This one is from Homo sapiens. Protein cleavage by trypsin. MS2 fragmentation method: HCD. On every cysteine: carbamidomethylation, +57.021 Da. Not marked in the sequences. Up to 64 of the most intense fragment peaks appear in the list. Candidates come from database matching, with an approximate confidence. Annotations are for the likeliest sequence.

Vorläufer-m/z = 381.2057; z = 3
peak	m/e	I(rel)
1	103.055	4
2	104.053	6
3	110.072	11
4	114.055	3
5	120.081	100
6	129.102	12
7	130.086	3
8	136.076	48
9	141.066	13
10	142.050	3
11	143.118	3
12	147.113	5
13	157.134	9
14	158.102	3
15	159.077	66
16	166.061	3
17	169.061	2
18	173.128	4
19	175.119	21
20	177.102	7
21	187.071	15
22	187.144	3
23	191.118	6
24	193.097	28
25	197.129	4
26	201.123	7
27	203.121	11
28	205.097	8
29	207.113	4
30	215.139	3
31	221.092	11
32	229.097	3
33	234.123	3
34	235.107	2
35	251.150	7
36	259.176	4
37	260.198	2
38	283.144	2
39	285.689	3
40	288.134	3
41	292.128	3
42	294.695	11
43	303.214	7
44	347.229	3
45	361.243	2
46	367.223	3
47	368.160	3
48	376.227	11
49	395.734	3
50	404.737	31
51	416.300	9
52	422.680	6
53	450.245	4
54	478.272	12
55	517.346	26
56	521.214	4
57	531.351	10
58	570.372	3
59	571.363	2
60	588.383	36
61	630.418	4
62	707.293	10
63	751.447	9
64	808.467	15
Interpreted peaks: 120.081 [imm F], 136.076 [imm Y], 159.077 [a2], 169.061 [b2-H2O], 175.119 [y1], 177.102 [internal FG-CO], 187.071 [b2], 187.144 [internal TL-CO], 193.097 [internal GY-CO], 197.129 [internal TL-H2O], 205.097 [internal FG], 207.113 [internal YA-CO], 215.139 [internal TL], 221.092 [internal GY], 235.107 [internal YA], 259.176 [y4(2+)], 285.689 [y5-H2O(2+)], 292.128 [internal GYA], 294.695 [y5(2+)], 303.214 [y2], 367.223 [y6-H2O(2+)], 368.160 [internal FGY], 376.227 [y6(2+)], 395.734 [y7-H2O(2+)], 404.737 [y7(2+)], 416.300 [y3], 478.272 [y8(2+)], 517.346 [y4], 570.372 [y5-H2O], 588.383 [y5], 751.447 [y6], 808.467 [y7]
Top hit: DAFGYATLKR - very high, 99%
Modifications: none; Calculated monoisotopic mass: 1140.5928 Da; Mass error: +2.2 ppm; Intensity explained: 75%; Taxon: Homo sapiens; Measured neutral mass: 1140.595 Da; Residues whose order the peaks leave open: D1-A2